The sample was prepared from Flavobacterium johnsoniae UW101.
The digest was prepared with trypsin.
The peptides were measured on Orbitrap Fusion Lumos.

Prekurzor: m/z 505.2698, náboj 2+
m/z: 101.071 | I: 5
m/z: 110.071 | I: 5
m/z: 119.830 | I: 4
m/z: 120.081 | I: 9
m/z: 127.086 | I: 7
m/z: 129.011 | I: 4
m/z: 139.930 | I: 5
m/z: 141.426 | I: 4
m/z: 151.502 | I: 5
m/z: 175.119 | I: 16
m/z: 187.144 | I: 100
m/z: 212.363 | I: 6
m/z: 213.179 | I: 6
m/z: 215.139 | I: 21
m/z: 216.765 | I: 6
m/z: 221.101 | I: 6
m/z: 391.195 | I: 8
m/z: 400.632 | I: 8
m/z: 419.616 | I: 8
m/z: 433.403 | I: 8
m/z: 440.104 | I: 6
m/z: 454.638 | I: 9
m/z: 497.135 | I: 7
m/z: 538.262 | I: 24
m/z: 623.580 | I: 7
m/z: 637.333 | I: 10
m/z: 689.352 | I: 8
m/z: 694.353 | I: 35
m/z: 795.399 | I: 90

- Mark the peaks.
  120.081 immonium F, 175.119 y1+, 187.144 a2+, 215.139 b2+, 391.195 y3+, 538.262 y4+, 637.333 y5+, 694.353 y6+, 795.399 y7+

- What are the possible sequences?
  {"TLTGVFTDR": "99%"}